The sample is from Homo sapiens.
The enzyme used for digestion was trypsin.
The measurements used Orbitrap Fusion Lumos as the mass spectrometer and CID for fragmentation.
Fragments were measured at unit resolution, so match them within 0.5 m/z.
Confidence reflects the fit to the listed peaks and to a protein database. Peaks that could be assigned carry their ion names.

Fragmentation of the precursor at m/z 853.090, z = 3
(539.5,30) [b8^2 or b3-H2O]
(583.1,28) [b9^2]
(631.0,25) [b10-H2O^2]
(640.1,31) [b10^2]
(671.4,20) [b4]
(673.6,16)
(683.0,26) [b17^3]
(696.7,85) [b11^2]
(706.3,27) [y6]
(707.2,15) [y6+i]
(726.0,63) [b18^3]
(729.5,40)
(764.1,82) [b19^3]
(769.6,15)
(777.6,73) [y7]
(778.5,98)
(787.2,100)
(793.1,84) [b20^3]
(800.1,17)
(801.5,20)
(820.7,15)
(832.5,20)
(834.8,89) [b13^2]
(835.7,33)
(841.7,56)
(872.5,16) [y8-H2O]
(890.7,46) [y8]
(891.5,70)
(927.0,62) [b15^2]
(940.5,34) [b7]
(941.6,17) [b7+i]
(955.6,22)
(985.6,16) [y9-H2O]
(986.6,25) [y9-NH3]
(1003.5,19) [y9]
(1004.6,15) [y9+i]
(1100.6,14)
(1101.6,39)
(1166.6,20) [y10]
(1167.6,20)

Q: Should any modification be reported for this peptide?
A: Yes, the following: a TMT 6/10/11-plex tag on the N-terminus.

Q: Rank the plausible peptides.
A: [TMT6plex]-PTENPTAHSNLYILAGHENSY (99%)

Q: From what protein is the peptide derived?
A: Mitogen-activated protein kinase kinase kinase kinase 5 (MAP4K5, Q9Y4K4), residues 826 to 846.